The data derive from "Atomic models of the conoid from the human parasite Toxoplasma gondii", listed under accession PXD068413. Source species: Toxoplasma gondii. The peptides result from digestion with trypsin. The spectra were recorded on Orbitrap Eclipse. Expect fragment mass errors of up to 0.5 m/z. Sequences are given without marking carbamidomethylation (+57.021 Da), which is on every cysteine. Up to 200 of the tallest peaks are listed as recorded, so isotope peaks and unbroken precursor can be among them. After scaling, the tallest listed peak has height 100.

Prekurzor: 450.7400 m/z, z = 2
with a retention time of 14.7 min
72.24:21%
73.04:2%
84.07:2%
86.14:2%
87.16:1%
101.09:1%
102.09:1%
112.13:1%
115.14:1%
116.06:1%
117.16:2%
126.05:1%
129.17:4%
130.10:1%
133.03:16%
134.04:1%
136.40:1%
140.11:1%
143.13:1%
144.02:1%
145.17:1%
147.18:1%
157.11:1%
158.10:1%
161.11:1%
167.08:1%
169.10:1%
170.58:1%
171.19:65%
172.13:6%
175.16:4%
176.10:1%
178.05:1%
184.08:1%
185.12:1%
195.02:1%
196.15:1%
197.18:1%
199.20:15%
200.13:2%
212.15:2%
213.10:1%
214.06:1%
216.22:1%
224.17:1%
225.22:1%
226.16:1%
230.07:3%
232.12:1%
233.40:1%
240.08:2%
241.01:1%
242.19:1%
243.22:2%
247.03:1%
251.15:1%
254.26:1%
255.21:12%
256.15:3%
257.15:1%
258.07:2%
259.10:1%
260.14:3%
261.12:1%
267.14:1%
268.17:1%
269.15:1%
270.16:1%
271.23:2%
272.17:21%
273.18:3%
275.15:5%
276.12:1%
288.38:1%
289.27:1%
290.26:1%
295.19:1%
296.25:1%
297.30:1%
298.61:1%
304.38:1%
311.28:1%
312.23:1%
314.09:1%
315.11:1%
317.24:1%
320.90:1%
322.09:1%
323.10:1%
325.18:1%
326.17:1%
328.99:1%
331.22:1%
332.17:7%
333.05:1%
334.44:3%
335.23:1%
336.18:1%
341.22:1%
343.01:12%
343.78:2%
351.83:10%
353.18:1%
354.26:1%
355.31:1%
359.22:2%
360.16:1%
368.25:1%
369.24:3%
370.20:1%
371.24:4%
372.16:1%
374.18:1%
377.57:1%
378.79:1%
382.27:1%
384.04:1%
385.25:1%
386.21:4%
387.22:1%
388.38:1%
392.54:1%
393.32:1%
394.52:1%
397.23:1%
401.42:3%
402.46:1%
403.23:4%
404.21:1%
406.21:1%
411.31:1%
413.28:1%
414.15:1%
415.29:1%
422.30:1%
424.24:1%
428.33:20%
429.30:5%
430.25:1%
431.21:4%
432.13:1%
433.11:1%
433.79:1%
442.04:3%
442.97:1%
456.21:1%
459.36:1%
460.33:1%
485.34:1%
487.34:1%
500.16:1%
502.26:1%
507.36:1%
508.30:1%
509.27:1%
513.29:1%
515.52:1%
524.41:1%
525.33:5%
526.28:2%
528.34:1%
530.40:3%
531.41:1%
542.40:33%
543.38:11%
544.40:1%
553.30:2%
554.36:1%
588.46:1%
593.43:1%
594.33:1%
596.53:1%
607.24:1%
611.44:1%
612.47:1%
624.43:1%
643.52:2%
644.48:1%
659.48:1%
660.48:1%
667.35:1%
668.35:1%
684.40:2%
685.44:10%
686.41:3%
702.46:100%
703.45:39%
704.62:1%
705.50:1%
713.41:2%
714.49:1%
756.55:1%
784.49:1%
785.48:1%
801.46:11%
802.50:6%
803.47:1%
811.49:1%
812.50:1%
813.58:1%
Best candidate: VVCNGVPR [0.99]
Mods: only the fixed ones
Calculated mass: 899.4647 Da
Protein's organism: Toxoplasma gondii
Observed mass: 899.465 Da
Interpreted peaks: 175.16 = y1+; 272.17 = y2+; 371.24 = y3+; 428.33 = y4+; 542.40 = y5+; 702.46 = y6+; 351.83 = y6++; 801.46 = y7+; 401.42 = y7++; 199.20 = b2+; 530.40 = b5+; 255.21 = y2-NH3+; 525.33 = y5-NH3+; 685.44 = y6-NH3+; 171.19 = a2+; 372.16 = y3+ iso1; 429.30 = y4+ iso1; 526.28 = y5-NH3+ iso1; 531.41 = b5+ iso1; 543.38 = y5+ iso1; 686.41 = y6-NH3+ iso1; 703.45 = y6+ iso1; 802.50 = y7+ iso1